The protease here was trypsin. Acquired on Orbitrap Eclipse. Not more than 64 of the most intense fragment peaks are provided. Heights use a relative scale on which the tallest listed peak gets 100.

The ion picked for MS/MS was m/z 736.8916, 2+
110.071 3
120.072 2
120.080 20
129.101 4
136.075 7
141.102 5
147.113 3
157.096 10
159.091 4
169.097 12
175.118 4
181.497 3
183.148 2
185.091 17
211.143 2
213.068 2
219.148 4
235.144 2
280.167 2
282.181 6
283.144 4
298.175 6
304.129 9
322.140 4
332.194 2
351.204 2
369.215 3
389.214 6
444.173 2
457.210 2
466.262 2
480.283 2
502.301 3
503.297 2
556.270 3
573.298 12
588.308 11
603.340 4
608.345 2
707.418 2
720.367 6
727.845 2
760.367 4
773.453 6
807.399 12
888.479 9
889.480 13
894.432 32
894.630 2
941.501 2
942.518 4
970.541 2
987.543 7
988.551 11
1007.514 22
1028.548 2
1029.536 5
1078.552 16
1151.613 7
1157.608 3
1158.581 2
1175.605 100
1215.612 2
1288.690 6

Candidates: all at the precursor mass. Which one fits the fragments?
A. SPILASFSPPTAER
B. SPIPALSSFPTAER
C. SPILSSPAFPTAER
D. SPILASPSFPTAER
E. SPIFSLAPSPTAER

B = SPIPALSSFPTAER.

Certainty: confident, 99%
Interpreted peaks:
- y1, 175.118
- y5, 573.298
- y6, 720.367
- y7, 807.399
- y8, 894.432
- y9, 1007.514
- y10, 1078.552
- y11, 1175.605
- y11^2, 588.308
- y12, 1288.690
- b2, 185.091
- b3, 298.175
- b5, 466.262
- y5-NH3, 556.270
- y11-NH3, 1158.581
- b3-H2O, 280.167
- b12-H2O, 1151.613
- a2, 157.096
- internal-PA-CO, 141.102
- internal-PA, 169.097
- internal-PI-CO, 183.148
- internal-PI, 211.143
- internal-IPA, 282.181
- internal-SSF-H2O, 304.129
- internal-SSF, 322.140
- internal-PALS, 369.215
- imm F, 120.080